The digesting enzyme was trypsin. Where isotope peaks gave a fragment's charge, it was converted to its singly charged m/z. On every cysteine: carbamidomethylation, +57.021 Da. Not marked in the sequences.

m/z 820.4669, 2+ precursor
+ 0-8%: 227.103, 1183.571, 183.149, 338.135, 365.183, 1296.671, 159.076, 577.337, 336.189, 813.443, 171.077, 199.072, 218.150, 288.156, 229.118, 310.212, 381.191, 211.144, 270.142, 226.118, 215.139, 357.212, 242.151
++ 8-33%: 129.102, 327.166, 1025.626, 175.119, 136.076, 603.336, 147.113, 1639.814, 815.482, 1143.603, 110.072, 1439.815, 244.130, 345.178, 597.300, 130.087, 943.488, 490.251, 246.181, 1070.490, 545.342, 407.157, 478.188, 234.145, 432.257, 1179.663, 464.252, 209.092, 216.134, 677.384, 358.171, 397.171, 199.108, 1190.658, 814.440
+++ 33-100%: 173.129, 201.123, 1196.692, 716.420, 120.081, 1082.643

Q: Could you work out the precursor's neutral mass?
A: Multiplying (m/z − 1.00728) by 2 gives a neutral mass of 1638.919 Da.

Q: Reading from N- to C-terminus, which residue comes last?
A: Residue: lysine (K).

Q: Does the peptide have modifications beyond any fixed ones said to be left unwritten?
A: None to report.

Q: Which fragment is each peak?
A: 147.113 [y1] | 246.181 [y2] | 490.251 [y4] | 603.336 [y5] | 716.420 [y6] | 815.482 [y7] | 1025.626 [y9] | 1082.643 [y10] | 1196.692 [y11] | 1439.815 [y14] | 201.123 [b2] | 288.156 [b3] | 345.178 [b4] | 129.102 [y1-H2O] | 130.087 [y1-NH3] | 357.212 [y3-H2O] | 1179.663 [y11-NH3] | 270.142 [b3-H2O] | 327.166 [b4-H2O] | 597.300 [b7-H2O] | 173.129 [a2] | 183.149 [int(PL-CO)] | 211.144 [int(PL)] | 226.118 [int(VSG-H2O)] | 229.118 [int(LD)] | 244.130 [int(VSG)] | 310.212 [int(PLV)] | 358.171 [int(SGVN)]

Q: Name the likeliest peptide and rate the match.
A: TVSGVNGPLVILDEVK - 99%

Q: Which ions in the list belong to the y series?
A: y1, y2, y4, y5, y6, y7, y9, y10, y11 and y14.